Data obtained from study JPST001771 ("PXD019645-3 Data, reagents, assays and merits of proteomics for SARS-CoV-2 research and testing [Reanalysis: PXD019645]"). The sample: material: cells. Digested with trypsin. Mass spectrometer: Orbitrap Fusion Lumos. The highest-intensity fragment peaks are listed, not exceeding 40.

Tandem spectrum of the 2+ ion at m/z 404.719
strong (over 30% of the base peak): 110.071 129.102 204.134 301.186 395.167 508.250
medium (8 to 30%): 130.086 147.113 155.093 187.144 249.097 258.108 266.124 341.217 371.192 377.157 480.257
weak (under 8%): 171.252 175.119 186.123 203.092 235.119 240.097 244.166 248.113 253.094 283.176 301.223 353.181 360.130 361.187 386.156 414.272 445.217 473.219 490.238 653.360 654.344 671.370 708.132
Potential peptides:
1. HQELPGK, probability 99%
PTMs: none
Molecular formula: C35H57N11O11
Intensity explained: 81%
Cleavages seen: 6 of 6
Precursor neutral mass: 807.423 Da
Fragment matches: immonium H at 110.07 | y1-18 at 129.10 | y1-17 at 130.09 | y1 at 147.11 | y2-18 at 186.12 | y2 at 204.13 | QE-18 internal at 240.10 | b2-18 at 248.11 | b2-17 at 249.10 | QE internal at 258.11 | b2 at 266.12 | y3-18 at 283.18 | y3 at 301.19 | QEL-18 internal at 353.18 | QEL internal at 371.19 | b3-18 at 377.16 | b3 at 395.17 | y4 at 414.27 | a4 at 480.26 | b4-18 at 490.24 | b4 at 508.25 | y6-18 at 653.36 | y6-17 at 654.34 | y6 at 671.37